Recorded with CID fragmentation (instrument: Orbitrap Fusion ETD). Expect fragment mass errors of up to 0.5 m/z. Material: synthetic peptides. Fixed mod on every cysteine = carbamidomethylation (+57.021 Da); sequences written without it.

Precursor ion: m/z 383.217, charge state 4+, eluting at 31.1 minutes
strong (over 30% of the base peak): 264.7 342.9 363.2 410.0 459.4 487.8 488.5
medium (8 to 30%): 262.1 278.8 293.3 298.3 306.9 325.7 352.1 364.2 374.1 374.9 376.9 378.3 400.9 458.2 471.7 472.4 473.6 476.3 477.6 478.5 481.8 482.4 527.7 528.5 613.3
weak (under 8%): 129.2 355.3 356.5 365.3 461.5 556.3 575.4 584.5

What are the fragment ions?
y2+ (262.1), b5++ (278.8), y9+++ (325.7), y3+ (363.2), y3+ M+1 (364.2), y7++ (410.0), y12+++ or y4-H2O+ (458.2), y8++ (459.4), y4+ (476.3), b9++ (478.5), y13+++ (481.8), y9++ (487.8), b10++ (527.7), b5+ (556.3), y5+ (575.4), b11++ (584.5), b6+ (613.3)

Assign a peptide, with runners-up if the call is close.
SAHFLGVDKVITSR
Assignment confidence: 99%

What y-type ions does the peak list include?
y2, y3, y4, y5, y7, y8, y9 and y13.

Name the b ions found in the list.
b5, b6, b9, b10 and b11.